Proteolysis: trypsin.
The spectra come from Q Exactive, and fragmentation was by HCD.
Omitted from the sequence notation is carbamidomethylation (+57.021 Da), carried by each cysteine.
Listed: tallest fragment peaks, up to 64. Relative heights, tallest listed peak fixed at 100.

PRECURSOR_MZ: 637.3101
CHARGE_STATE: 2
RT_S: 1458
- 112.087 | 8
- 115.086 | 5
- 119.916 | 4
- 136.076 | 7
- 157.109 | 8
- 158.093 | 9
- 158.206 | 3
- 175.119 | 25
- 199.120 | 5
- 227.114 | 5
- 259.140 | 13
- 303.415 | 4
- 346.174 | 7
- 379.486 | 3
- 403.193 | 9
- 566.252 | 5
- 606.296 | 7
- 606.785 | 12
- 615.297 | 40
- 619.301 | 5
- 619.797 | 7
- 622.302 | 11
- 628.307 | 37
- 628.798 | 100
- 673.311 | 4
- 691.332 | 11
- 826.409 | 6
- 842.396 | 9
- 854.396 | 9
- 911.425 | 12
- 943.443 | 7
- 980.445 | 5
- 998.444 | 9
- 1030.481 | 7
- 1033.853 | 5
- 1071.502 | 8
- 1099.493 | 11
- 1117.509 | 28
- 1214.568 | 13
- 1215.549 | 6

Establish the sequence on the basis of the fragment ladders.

The precursor at m/z 637.3101, charge 2+, has a neutral mass of 1272.606 Da.

y series, read from the C-terminus, starting from water plus a proton (19.018):
y1 175.119: +156.101 = R
y ion 842.396: +667.277 = an open gap
y ion 943.443: +101.047 = T
y ion 1030.481: +87.038 = S
y ion 1117.509: +87.028 = S
The gap from the last y ion to the whole peptide (MH+) is 156.10, which corresponds to R

The b ladder begins at 1.007 (a proton) and is read from the N-terminus:
b ion 691.332: +690.325 = an open gap
b ion 854.396: +163.064 = Y
b ion 911.425: +57.029 = G
b ion 998.444: +87.019 = S
b ion 1099.493: +101.049 = T
The gap from the last b ion to the whole peptide (MH+, less water) is 156.11, which corresponds to R

b 691.332 plus y 842.396 differs from the neutral mass plus two protons by 259.11 = a gap (could be C(+57.02) + V, or M + Q, in either order)

Reading, N- to C-terminus: RSST{259.11}YGSTR (unresolved stretches are given as masses).

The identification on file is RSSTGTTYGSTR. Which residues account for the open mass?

GTT weighs 259.117, for the gap of 259.11.
Calculated mass 1272.606 Da; observed 1272.606 Da.

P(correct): 0.99
What each peak is: y1 +R (175.119), y8 (842.396), y9 +T (943.443), y10 +S (1030.481), y11 +S (1117.509), b7 (691.332), b7++ (346.174), b8 +Y (854.396), b9 +G (911.425), b10 +S (998.444), b11 +T (1099.493), y1-H2O (157.109), y1-NH3 (158.093), y2-NH3 (259.140), y4-NH3 (403.193), y5-NH3 (566.252), b2-NH3 (227.114), b10-H2O (980.445), a11 (1071.502), precursor-H2O++ (628.307), precursor-NH3++ (628.798), Imm-R-NH3 (112.087), Imm-Y (136.076)